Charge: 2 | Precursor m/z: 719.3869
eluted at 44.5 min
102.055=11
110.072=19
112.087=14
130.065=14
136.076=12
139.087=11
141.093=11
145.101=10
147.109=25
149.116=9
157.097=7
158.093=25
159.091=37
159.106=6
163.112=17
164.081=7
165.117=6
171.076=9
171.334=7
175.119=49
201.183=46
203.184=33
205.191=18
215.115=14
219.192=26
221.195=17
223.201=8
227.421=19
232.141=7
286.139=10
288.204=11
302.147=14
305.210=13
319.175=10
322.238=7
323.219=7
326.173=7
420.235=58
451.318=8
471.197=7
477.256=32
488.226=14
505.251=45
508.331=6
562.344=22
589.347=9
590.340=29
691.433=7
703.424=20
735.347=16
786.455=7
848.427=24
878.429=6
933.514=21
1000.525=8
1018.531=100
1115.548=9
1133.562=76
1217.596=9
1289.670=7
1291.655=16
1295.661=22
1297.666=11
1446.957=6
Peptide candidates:
  (itraq8)-DGILTEWSGR (confidence 99%)
Modified residues: an iTRAQ 8-plex tag on the N-terminus; Monoisotopic mass: 1436.7566 Da; Matched intensity: 50%; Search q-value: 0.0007; Neutral mass: 1436.759 Da
Ions assigned:
1018.531,y9
420.235,b1
175.119,y1
505.251,y4
159.091,imm(W)
477.256,b2
590.340,b3
158.093,y1-NH3
848.427,y7
562.344,a3
933.514,b6
703.424,b4
735.347,y6
215.115,y2-NH3
302.147,y3-NH3
488.226,y4-NH3
112.087,imm(R-NH3)
305.210,cleaved tag
102.055,imm(E)
319.175,y3
1000.525,y9-H2O
232.141,y2
786.455,b5-H2O

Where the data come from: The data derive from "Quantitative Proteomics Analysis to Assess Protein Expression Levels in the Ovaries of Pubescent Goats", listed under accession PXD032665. The origin of the sample is Capra hircus. Experimental condition: strain: Anhui white goat; material: ovary; itraq mix: prepubertal and pubertal ovaries. The protein sample was treated with trypsin for digestion. The mass spectrometer was Q Exactive HF.